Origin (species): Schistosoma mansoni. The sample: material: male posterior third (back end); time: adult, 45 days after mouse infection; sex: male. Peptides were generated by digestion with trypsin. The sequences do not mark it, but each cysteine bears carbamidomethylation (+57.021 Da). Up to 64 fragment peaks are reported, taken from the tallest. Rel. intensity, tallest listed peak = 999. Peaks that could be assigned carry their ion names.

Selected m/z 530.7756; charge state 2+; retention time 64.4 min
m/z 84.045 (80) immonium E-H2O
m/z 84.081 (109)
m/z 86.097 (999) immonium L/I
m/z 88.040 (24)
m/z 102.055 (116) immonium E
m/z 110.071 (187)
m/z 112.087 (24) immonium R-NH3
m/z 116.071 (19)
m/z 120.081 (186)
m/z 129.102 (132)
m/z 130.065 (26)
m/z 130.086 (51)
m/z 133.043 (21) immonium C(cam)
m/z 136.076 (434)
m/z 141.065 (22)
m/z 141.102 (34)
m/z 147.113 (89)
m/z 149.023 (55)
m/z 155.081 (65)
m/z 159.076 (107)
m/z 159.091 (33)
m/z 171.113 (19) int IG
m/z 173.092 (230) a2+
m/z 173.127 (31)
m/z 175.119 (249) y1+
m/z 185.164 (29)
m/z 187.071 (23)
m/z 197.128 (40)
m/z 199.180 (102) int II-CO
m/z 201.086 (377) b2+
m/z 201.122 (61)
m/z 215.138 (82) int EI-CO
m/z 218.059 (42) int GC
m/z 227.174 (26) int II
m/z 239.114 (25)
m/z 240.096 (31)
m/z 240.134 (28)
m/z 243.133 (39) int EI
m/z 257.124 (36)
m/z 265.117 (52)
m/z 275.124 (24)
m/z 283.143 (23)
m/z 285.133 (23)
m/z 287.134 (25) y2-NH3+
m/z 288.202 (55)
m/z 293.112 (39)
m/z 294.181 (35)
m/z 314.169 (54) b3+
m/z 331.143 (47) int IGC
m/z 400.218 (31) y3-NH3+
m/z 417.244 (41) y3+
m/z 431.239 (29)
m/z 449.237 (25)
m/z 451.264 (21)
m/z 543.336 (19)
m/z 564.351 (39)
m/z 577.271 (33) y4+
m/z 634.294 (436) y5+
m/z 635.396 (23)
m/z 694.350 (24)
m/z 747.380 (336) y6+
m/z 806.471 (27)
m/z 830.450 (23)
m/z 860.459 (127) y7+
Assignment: AEIIGCLER 99%
Mods: only the fixed ones
Chemical formula: C44H77N13O15S
Calculated mass: 1059.5383 Da
Cleavages seen: 6 of 8
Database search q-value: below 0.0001
Taxon: Schistosoma mansoni
Measured neutral mass: 1059.537 Da